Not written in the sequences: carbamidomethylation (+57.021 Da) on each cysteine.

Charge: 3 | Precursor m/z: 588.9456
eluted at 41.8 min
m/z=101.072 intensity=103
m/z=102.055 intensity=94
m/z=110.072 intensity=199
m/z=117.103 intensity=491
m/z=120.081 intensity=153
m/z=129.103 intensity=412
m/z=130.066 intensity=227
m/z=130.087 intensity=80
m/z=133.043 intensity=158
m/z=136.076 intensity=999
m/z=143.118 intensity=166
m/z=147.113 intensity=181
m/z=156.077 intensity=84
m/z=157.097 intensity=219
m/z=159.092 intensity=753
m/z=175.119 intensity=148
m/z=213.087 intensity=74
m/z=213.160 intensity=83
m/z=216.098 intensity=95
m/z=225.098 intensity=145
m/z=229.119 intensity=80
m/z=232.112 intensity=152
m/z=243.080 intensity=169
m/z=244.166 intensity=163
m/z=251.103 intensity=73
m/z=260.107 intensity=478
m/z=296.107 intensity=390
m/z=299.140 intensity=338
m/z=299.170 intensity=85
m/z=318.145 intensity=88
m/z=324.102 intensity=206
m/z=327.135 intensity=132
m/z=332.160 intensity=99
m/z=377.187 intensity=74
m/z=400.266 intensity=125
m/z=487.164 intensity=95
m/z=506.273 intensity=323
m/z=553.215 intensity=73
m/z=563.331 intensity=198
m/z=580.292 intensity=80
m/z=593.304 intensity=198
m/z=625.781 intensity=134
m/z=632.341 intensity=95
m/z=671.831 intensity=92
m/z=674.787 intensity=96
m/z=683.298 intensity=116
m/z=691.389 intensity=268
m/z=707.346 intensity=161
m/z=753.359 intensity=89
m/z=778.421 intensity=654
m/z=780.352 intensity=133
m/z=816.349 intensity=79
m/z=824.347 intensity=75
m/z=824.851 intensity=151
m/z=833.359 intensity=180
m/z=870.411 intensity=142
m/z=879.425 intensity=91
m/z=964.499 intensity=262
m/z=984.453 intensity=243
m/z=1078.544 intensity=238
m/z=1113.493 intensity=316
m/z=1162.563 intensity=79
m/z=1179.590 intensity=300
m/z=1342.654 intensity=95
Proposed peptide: VCYYTNWSQYRPK
Estimated probability: 99%
Modifications: only the fixed ones
Formula: C81H113N21O22S
Monoisotopic mass: 1763.8090 Da
Precursor mass error: +3.4 ppm
Explained intensity: 57%
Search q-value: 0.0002
Protein: Acidic mammalian chitinase-like (LOC116305530, A0A6P8IZG9)
Residues: 23-35
Stretches of unproven order: V1-C2
What each peak is: 101.072 Imm-Q, 129.103 y1-H2O, 130.087 y1-NH3, 133.043 Imm-C(cam), 136.076 Imm-Y, 147.113 y1, 159.092 Imm-W, 216.098 int. TN, 232.112 a2, 244.166 y2, 260.107 b2, 296.107 int. CY-CO, 299.140 int. YY-CO, 324.102 int. CY, 327.135 int. YY, 400.266 y3, 487.164 int. CYY, 563.331 y4, 671.831 y10 2+, 691.389 y5, 753.359 y11 2+, 778.421 y6, 964.499 y7, 1078.544 y8, 1162.563 y9-NH3, 1179.590 y9, 1342.654 y10

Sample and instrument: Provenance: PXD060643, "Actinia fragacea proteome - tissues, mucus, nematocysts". Sample species: Actinia fragacea. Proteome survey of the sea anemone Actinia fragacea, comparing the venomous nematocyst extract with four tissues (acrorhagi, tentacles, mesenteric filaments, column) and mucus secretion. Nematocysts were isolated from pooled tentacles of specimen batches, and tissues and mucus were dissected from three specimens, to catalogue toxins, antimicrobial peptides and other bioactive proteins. The sample: extract: SDT buffer protein extract, trypsin digest. Digest: trypsin. Instrument: Q Exactive HF; fragmentation: HCD.